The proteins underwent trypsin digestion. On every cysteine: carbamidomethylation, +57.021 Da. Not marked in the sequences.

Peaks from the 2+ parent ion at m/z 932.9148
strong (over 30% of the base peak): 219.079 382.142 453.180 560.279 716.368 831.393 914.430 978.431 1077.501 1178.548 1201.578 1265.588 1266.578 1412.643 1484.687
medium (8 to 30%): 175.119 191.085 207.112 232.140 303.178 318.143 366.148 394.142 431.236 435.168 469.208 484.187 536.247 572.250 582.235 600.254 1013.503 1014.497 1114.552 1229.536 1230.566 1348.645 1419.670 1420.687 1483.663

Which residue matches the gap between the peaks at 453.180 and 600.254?
A gap of 147.074 fits phenylalanine (F), residue mass 147.068.

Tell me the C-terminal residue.
Arginine, i.e. R.

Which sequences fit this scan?
  SFM[Oxidation]AFSTVM[Oxidation]DGVEQAGR	99%

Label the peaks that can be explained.
175.119 → y1
232.140 → y2
303.178 → y3
431.236 → y4
560.279 → y5
716.368 → y7
831.393 → y8
978.431 → y9
1077.501 → y10
1178.548 → y11
1265.588 → y12
1412.643 → y13
382.142 → b3
453.180 → b4
600.254 → b5
914.430 → y9-CH4SO
1013.503 → y10-CH4SO
1114.552 → y11-CH4SO
1201.578 → y12-CH4SO
1348.645 → y13-CH4SO
318.143 → b3-CH4SO
435.168 → b4-H2O
536.247 → b5-CH4SO
582.235 → b5-H2O
207.112 → a2
572.250 → a5
191.085 → M[Oxidation]A-CO internal
219.079 → M[Oxidation]A internal
366.148 → FM[Oxidation]A internal

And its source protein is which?
Senescence domain-containing protein (SMACR_00747, A0A8S8ZV82), residues 382 to 398.